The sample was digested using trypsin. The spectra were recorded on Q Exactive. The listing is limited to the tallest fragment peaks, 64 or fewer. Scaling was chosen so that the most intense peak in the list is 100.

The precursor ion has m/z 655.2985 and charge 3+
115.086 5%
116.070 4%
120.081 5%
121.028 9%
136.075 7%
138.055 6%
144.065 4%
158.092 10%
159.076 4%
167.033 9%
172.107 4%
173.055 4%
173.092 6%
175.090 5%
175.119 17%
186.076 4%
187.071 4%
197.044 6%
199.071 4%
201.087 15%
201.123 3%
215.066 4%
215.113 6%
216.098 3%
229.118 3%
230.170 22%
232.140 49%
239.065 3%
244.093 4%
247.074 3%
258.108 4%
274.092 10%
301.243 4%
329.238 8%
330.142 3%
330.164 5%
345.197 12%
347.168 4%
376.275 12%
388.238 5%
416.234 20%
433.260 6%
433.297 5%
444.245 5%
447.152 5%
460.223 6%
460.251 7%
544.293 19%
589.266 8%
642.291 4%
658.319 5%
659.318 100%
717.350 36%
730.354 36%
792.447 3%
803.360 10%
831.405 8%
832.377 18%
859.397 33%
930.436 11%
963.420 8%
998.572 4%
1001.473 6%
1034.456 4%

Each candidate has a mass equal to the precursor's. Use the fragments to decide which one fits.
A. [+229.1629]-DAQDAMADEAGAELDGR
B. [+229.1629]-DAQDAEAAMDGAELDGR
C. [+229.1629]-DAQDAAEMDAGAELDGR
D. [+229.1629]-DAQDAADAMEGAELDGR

B fits best.

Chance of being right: 99%
What each peak is: 158.092 is y(1)-17 | 159.076 is internal-DA-28 | 173.055 is internal-DG | 173.092 is internal-AE-28 | 175.119 is y(1) | 187.071 is internal-DA | 201.087 is internal-AE | 201.123 is internal-LD-28 | 215.113 is y(2)-17 | 216.098 is internal-QD-28 | 229.118 is internal-LD | 230.170 is intact tag | 232.140 is y(2) | 244.093 is internal-QD | 247.074 is internal-MD | 258.108 is internal-GAE | 330.142 is y(3)-17 | 345.197 is b(1) | 347.168 is y(3) | 388.238 is a(2) | 416.234 is b(2) | 460.251 is y(4) | 544.293 is b(3) | 642.291 is b(4)-17 | 659.318 is b(4) | 717.350 is y(7) | 730.354 is b(5) | 831.405 is a(6) | 832.377 is y(8) | 859.397 is b(6) | 930.436 is b(7) | 963.420 is y(9) | 1001.473 is b(8) | 1034.456 is y(10)